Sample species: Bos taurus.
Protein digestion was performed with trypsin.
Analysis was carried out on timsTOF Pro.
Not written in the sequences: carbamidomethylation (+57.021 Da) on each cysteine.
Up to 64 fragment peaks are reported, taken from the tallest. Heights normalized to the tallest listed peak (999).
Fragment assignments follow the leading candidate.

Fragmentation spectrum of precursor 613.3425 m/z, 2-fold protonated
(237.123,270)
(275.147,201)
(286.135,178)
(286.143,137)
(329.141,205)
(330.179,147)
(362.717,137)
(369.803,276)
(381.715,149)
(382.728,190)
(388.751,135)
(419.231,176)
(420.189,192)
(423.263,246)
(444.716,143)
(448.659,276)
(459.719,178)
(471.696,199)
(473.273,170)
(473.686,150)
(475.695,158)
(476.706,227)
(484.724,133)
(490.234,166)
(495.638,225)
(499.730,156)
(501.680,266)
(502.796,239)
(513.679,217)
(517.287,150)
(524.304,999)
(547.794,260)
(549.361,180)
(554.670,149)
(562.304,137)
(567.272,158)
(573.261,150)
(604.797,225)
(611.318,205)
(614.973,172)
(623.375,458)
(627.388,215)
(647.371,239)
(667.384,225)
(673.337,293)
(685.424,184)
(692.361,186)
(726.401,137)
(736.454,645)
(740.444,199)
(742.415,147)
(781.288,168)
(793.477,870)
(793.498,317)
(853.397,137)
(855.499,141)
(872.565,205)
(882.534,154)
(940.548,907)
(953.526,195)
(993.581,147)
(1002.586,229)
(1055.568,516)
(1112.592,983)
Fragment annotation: 423.263 = y(3); 524.304 = y(4); 623.375 = y(5); 736.454 = y(6); 793.477 = y(7); 940.548 = y(8); 1055.568 = y(9); 1112.592 = y(10); 286.143 = b(3); 490.234 = b(5); 547.794 = y(10)-H2O^2
Best candidate: IGDFGLVTYLK
Confidence: 0.99
Competing matches: n/a
Modifications: none | Elemental formula: C59H92N12O16 | Monoisotopic mass: 1224.6754 Da | Explained intensity: 38% | Backbone bonds with an ion: 8 of 10 | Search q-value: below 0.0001 | Order taken from the database: Y9-K11